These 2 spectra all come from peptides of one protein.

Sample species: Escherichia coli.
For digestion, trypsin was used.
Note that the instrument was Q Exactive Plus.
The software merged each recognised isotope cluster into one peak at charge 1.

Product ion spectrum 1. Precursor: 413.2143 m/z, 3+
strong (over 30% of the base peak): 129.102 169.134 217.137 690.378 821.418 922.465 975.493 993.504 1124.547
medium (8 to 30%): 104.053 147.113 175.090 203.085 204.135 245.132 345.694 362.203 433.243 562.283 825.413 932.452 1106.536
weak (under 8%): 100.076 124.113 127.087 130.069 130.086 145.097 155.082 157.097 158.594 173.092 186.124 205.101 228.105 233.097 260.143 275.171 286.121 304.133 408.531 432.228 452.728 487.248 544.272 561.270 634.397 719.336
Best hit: LMATMKEASAGK
Estimated probability: 99%
Explained peaks: M immonium at 104.053, y1-H2O at 129.102, y1-NH3 at 130.086, y1 at 147.113, y4-NH3^2 at 173.092, int(MA-CO) at 175.090, y2-H2O at 186.124, int(MA) at 203.085, y2 at 204.135, int(TM-CO) at 205.101, a2 at 217.137, int(TM) at 233.097, b2 at 245.132, int(MK) at 260.143, y3 at 275.171, int(MAT-H2O) at 286.121, int(MAT) at 304.133, y7^2 at 345.694, y4 at 362.203, int(ATMK) at 432.228, y5 at 433.243, y9-H2O^2 at 452.728, y6-H2O at 544.272, y6 at 562.283, y7 at 690.378, y8 at 821.418, y9 at 922.465, y10-H2O at 975.493, y10 at 993.504, y11-H2O at 1106.536, y11 at 1124.547

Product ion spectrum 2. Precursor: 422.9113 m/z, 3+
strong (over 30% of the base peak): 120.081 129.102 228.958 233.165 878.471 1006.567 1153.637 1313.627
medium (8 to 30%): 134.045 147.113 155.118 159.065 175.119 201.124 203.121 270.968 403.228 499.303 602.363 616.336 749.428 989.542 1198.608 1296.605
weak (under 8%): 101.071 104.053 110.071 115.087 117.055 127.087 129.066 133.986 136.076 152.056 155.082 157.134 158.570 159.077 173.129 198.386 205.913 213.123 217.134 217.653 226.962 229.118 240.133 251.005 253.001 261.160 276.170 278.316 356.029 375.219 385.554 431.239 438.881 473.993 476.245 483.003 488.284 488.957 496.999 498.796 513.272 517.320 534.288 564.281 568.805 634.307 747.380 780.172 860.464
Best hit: LFKEFAKANAK
Estimated probability: 99%
Explained peaks: F immonium at 120.081, y1-H2O at 129.102, y1 at 147.113, y2-NH3 at 201.124, a2 at 233.165, b2 at 261.160, int(FK) at 276.170, y7^2 at 375.219, y4 at 403.228, y10-NH3^2 at 568.805, y6 at 602.363, y7 at 749.428, y8-H2O at 860.464, y8 at 878.471, y9-NH3 at 989.542, y9 at 1006.567, y10 at 1153.637

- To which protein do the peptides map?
  Large ribosomal subunit protein uL10 (rplJ, P0A7J5).

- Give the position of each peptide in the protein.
  LFKEFAKANAK (95-105), LMATMKEASAGK (139-150).

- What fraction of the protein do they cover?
  Of the 165 residues in the protein, the peptides cover 23, or 14%.